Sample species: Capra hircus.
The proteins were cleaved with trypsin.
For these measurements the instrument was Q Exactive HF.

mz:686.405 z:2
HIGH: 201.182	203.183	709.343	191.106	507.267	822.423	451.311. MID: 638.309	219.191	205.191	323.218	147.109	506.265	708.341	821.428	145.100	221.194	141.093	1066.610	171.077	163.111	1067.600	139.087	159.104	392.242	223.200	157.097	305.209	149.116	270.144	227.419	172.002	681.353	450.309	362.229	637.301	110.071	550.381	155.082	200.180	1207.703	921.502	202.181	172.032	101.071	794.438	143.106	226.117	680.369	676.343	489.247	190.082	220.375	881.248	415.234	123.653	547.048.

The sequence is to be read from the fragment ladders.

Converting the precursor at m/z 686.405 (2+) to neutral mass gives 1370.795 Da.

With a proton (1.007) as the starting point, the b ladder from the N-terminus reads:
b1 392.242: +391.235 = S with the terminal +304.21
b2 507.267: +115.025 = D
b3 638.309: +131.042 = M
b4 709.343: +71.034 = A
b5 822.423: +113.080 = L/I
b6 921.502: +99.079 = V
Whole peptide (MH+, less water) minus the last b ion: 432.29 = K(+304.21)

Match = (itraq8)-SDMALVK(itraq8), mass (calc.) = 1370.805 Da. The mass differences alone cannot distinguish L from I.

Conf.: 98%
Interpreted peaks:
cleaved tag	305.209
b1	392.242
internal-MALV	415.234
y1	451.311
b2	507.267
y2	550.381
b3	638.309
a4	681.353
b4	709.343
b5	822.423
b6	921.502